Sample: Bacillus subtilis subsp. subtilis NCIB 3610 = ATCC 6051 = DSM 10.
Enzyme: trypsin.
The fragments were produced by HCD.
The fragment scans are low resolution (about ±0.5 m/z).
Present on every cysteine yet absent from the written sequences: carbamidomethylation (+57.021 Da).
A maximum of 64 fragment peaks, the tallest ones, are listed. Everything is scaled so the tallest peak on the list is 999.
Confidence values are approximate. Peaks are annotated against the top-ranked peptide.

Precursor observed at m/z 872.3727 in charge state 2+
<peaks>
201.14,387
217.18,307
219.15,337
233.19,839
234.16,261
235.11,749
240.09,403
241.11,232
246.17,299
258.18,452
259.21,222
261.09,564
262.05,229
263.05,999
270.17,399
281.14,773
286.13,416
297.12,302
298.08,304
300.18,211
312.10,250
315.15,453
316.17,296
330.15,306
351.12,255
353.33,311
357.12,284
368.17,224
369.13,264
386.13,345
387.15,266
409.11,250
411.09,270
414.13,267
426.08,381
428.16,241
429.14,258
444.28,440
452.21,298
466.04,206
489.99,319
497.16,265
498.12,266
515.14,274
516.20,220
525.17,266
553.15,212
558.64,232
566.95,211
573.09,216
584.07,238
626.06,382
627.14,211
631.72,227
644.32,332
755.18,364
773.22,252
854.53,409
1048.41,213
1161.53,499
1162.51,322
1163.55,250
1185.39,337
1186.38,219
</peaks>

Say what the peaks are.
281.14 -> y2 +DF, 428.16 -> y3 +F, 258.18 -> b2 +EK, 386.13 -> b3 +Q, 515.14 -> b4 +E, 644.32 -> b5 +E, 240.09 -> b2-18, 368.17 -> b3-18, 369.13 -> b3-17, 497.16 -> b4-18, 498.12 -> b4-17

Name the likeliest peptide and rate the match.
EKQEEDGNGESLFDF
Match probability: 99%

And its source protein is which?
Uncharacterized protein YwdI (ywdI, P39617), residues 91 to 105.

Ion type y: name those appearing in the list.
y2 and y3.